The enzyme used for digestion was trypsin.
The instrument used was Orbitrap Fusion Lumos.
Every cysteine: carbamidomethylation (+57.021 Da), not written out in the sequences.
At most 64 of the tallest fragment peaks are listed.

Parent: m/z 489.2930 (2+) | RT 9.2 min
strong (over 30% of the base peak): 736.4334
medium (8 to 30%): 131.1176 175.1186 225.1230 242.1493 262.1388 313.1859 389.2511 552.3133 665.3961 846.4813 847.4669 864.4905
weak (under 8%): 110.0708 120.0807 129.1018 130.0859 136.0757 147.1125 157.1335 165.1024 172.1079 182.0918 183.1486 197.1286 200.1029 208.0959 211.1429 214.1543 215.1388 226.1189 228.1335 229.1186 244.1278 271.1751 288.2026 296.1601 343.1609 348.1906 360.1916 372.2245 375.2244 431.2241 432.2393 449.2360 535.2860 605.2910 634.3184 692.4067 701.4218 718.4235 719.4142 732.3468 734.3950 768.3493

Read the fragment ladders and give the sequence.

The precursor ion (m/z 489.2930, charge 2+) has a neutral mass of 976.571 Da.

y ladder, read from the C-terminal end, beginning with water plus a proton (19.018):
y1 175.1186: +156.1008 = R
y2 288.2026: +113.0840 = L/I
y3 389.2511: +101.0485 = T
y4 552.3133: +163.0622 = Y
y5 665.3961: +113.0828 = L/I
y6 736.4334: +71.0373 = A
y7 864.4905: +128.0571 = Q
From: last y ion; to: whole peptide (MH+); difference: 113.09 = L/I

Take a proton (1.007) as the start and read the b series from the N-terminus:
b2 242.1493: +241.1420 = maybe L/I + Q; order not shown
b3 313.1859: +71.0366 = A

Matched peptide: LQALYTIR. Calculated mass: 976.571 Da. Telling L from I takes more than these masses.

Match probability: 99%
Peak assignments:
m/z 136.0757: imm Y
m/z 172.1079: int QA-CO
m/z 175.1186: y1
m/z 197.1286: int TI-H2O
m/z 200.1029: int QA
m/z 214.1543: a2
m/z 215.1388: int TI
m/z 225.1230: b2-NH3
m/z 242.1493: b2
m/z 271.1751: y2-NH3
m/z 288.2026: y2
m/z 296.1601: b3-NH3
m/z 313.1859: b3
m/z 348.1906: int ALY
m/z 372.2245: y3-NH3
m/z 389.2511: y3
m/z 449.2360: int ALYT
m/z 535.2860: y4-NH3
m/z 552.3133: y4
m/z 665.3961: y5
m/z 718.4235: y6-H2O
m/z 736.4334: y6
m/z 846.4813: y7-H2O
m/z 847.4669: y7-NH3
m/z 864.4905: y7